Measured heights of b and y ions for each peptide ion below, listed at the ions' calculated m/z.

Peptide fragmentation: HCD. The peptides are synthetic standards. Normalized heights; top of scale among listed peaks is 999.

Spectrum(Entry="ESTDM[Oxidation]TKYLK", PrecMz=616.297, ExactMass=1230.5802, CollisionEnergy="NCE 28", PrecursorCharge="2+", peakList=[
    (147.113, 999, "y1"),
    (217.082, 250, "b2"),
    (260.197, 410, "y2"),
    (318.130, 20, "b3"),
    (400.223, 200, "y6^2"),
    (423.260, 470, "y3"),
    (433.157, 70, "b4"),
    (457.736, 200, "y7^2"),
    (508.260, 749, "y8^2"),
    (551.355, 200, "y4"),
    (551.776, 739, "y9^2"),
    (580.192, 30, "b5"),
    (652.403, 370, "y5"),
    (681.240, 40, "b6"),
    (799.438, 300, "y6"),
    (809.335, 70, "b7"),
    (914.465, 400, "y7"),
    (972.398, 240, "b8"),
    (1015.513, 400, "y8"),
    (1085.482, 300, "b9"),
    (1102.545, 80, "y9")
])

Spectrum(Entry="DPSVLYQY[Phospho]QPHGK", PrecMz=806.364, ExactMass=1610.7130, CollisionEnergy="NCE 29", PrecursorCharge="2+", peakList=[
    (147.113, 20, "y1"),
    (204.134, 90, "y2"),
    (213.087, 120, "b2"),
    (300.119, 300, "b3"),
    (341.193, 80, "y3"),
    (399.187, 250, "b4"),
    (438.246, 380, "y4"),
    (512.271, 480, "b5"),
    (550.732, 30, "y8^2"),
    (566.305, 40, "y5"),
    (607.274, 90, "y9^2"),
    (656.808, 30, "y10^2"),
    (675.335, 160, "b6"),
    (700.324, 40, "y11^2"),
    (748.850, 200, "y12^2"),
    (809.334, 330, "y6"),
    (937.393, 350, "y7"),
    (1046.423, 40, "b8"),
    (1100.456, 999, "y8"),
    (1213.540, 909, "y9"),
    (1312.609, 130, "y10"),
    (1399.641, 90, "y11"),
    (1408.593, 30, "b11")
])

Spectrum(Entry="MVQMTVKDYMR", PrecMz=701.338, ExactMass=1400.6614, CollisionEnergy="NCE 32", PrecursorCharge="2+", peakList=[
    (175.119, 380, "y1"),
    (231.116, 360, "b2"),
    (306.159, 50, "y2"),
    (356.676, 20, "y5^2"),
    (359.175, 719, "b3"),
    (456.734, 80, "y7^2"),
    (469.223, 559, "y3"),
    (490.215, 50, "b4"),
    (522.254, 140, "y8^2"),
    (584.250, 350, "y4"),
    (586.284, 490, "y9^2"),
    (591.263, 60, "b5"),
    (635.818, 320, "y10^2"),
    (712.345, 599, "y5"),
    (811.413, 480, "y6"),
    (912.461, 999, "y7"),
    (933.453, 70, "b8"),
    (1043.501, 979, "y8"),
    (1171.560, 669, "y9"),
    (1270.628, 80, "y10")
])

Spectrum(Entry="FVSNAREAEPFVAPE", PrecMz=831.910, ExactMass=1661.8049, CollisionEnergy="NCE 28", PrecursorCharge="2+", peakList=[
    (148.060, 10, "y1"),
    (245.113, 999, "y2"),
    (247.144, 20, "b2"),
    (316.150, 210, "y3"),
    (551.270, 100, "b10^2"),
    (624.804, 70, "b11^2"),
    (659.340, 30, "y6"),
    (674.338, 40, "b12^2"),
    (709.857, 30, "b13^2"),
    (875.437, 20, "b8"),
    (1004.480, 140, "b9"),
    (1101.532, 10, "b10"),
    (1248.601, 70, "b11"),
    (1347.669, 140, "b12"),
    (1418.706, 340, "b13")
])

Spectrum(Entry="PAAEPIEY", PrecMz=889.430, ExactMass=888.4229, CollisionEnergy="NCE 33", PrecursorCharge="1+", peakList=[
    (169.097, 350, "b2"),
    (182.081, 30, "y1"),
    (240.134, 669, "b3"),
    (311.124, 180, "y2"),
    (369.177, 999, "b4"),
    (424.208, 70, "y3"),
    (466.230, 290, "b5"),
    (521.261, 779, "y4"),
    (579.314, 160, "b6"),
    (650.303, 20, "y5"),
    (708.356, 170, "b7")
])

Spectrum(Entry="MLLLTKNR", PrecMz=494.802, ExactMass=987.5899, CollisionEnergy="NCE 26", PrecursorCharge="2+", peakList=[
    (175.119, 70, "y1"),
    (245.132, 789, "b2"),
    (289.162, 60, "y2"),
    (316.198, 90, "y5^2"),
    (358.216, 430, "b3"),
    (372.740, 849, "y6^2"),
    (417.257, 170, "y3"),
    (429.282, 340, "y7^2"),
    (471.300, 50, "b4"),
    (518.305, 739, "y4"),
    (572.348, 10, "b5"),
    (631.389, 919, "y5"),
    (744.473, 999, "y6"),
    (857.557, 160, "y7")
])

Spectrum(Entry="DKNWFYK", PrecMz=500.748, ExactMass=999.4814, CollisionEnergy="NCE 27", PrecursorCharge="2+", peakList=[
    (147.113, 400, "y1"),
    (244.129, 260, "b2"),
    (310.176, 390, "y2"),
    (358.172, 120, "b3"),
    (443.235, 809, "y6^2"),
    (457.245, 240, "y3"),
    (544.251, 60, "b4"),
    (643.324, 310, "y4"),
    (691.320, 110, "b5"),
    (757.367, 999, "y5"),
    (854.383, 110, "b6")
])

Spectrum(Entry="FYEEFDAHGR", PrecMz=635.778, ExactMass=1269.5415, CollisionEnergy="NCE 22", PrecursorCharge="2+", peakList=[
    (175.119, 40, "y1"),
    (232.140, 190, "y2"),
    (311.139, 559, "b2"),
    (351.670, 10, "y6^2"),
    (369.199, 170, "y3"),
    (416.191, 40, "y7^2"),
    (440.182, 220, "b3"),
    (440.236, 200, "y4"),
    (480.712, 500, "y8^2"),
    (555.263, 300, "y5"),
    (562.244, 450, "y9^2"),
    (569.224, 170, "b4"),
    (702.332, 500, "y6"),
    (716.293, 40, "b5"),
    (831.374, 529, "y7"),
    (902.357, 30, "b7"),
    (960.417, 999, "y8"),
    (1039.416, 110, "b8"),
    (1096.437, 30, "b9"),
    (1123.480, 80, "y9")
])

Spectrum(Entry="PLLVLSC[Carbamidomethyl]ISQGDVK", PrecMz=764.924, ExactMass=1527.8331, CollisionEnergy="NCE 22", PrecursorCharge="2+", peakList=[
    (147.113, 166, "y1"),
    (211.144, 333, "b2"),
    (246.181, 166, "y2"),
    (324.228, 666, "b3"),
    (423.297, 666, "b4"),
    (536.381, 500, "b5"),
    (623.413, 333, "b6"),
    (633.320, 333, "y6"),
    (746.404, 333, "y7"),
    (896.527, 166, "b8"),
    (906.435, 500, "y8"),
    (993.467, 999, "y9"),
    (1106.551, 833, "y10"),
    (1205.620, 500, "y11"),
    (1283.666, 333, "b12"),
    (1318.703, 333, "y12")
])